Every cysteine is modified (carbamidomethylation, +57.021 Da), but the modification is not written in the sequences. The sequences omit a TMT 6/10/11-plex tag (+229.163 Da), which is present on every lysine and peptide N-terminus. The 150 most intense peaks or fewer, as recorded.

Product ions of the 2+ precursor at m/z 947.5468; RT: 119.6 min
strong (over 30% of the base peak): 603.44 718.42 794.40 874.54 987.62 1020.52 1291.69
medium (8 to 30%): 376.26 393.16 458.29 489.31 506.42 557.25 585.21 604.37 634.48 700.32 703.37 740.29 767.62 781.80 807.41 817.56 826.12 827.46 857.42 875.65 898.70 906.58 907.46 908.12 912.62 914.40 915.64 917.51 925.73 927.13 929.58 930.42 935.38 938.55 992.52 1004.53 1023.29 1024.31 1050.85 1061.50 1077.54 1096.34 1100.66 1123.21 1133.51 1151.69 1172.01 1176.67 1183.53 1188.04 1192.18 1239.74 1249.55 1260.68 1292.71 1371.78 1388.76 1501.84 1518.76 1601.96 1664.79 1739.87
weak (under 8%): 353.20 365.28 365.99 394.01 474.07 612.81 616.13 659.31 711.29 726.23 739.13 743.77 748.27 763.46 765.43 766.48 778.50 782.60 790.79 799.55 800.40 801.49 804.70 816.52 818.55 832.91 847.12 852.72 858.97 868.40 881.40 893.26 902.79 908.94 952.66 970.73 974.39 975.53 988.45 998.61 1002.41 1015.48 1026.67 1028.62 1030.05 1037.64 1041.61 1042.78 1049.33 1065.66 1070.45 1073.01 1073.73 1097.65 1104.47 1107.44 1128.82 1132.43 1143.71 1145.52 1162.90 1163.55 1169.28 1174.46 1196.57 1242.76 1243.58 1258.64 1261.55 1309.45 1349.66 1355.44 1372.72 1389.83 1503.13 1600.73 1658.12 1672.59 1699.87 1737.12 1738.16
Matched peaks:
  365.28 a1
  376.26 y1
  393.16 b1
  394.01 b1 13C
  489.31 y2
  506.42 b2
  603.44 y3
  604.37 y3 13C
  634.48 b3
  718.42 y4
  766.48 a4
  794.40 b4
  799.55 y5-H2O
  817.56 y5
  818.55 y5 13C
  874.54 y6
  875.65 y6 13C
  907.46 b5
  938.55 prec-H2O²⁺
  987.62 y7
  988.45 y7 13C
  1020.52 b6
  1077.54 b7
  1100.66 y8
  1176.67 b8
  1242.76 y9-H2O
  1260.68 y9
  1261.55 y9 13C
  1291.69 b9
  1292.71 b9 13C
  1371.78 y10-NH3
  1372.72 y10-NH3 13C
  1388.76 y10
  1389.83 y10 13C
  1501.84 y11
  1518.76 b11
Best candidate: YLQCILGVDNIK (99%)
PTMs: only the fixed ones | Monoisotopic mass: 1893.0800 Da | Mass error: -0.5 ppm | Share of listed intensity explained: 48% | Cleavages seen: 11 of 11 | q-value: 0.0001 | Protein: Asparaginyl-tRNA synthetase (NARS2, Q96I59) | Location: 452-463 | Taxon: Homo sapiens | Precursor neutral mass: 1893.079 Da | Order taken from the database: none

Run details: Species: Homo sapiens. Recorded for this sample: fraction: 5. Proteolysis was carried out with trypsin. Spectra were acquired by CID fragmentation; the instrument was Orbitrap Fusion Lumos. MS2 resolution: low (0.5 m/z tolerance).